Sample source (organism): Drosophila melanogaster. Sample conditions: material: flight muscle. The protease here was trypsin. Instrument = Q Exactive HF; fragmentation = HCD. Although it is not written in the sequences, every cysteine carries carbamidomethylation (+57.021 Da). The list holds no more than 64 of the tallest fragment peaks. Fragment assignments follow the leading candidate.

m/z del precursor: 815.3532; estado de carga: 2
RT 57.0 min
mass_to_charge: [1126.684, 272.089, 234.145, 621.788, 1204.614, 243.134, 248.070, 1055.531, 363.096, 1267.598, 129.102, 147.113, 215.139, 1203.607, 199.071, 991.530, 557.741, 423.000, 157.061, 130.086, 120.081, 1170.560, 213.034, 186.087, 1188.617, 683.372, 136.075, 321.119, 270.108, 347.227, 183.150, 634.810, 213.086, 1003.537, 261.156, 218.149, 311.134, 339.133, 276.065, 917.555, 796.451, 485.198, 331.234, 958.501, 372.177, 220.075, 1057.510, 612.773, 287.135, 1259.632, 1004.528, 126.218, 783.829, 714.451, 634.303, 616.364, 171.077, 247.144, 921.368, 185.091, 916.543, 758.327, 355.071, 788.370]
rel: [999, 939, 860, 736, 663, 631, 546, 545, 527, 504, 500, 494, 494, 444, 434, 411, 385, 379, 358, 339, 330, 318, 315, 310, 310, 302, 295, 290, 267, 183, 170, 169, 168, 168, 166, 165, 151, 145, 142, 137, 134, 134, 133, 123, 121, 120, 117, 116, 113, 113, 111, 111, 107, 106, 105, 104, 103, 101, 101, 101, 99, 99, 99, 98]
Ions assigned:
147.113  y1 +K
234.145  y2 +S
347.227  y3 +I
788.370  y6 +M(+15.99)MY
1055.531  y9 +GPL
1170.560  y10 +D
1267.598  y11 +P
634.303  y11^2
248.070  b2 +SC
363.096  b3 +D
129.102  y1-H2O
130.086  y1-NH3
991.530  y9-CH4SO
1203.607  y11-CH4SO
220.075  a2
270.108  int(PDG)
136.075  Imm-Y
Leading candidate: SCDPDGPLM(+15.99)MYISK
ID confidence: low, 50%
Lower-ranked matches: SCDPDGPLMM(+15.99)YISK, low, 50%
The fragments leave the site open.
Organism: Drosophila melanogaster
Measured neutral mass: 1628.692 Da
Likely also present: QGTSEPLTTAQAIIAK (2+), giving b2 186.087, y2 218.149, b3 287.135, y3 331.234, y7 714.451, y9 916.543, y11 1126.684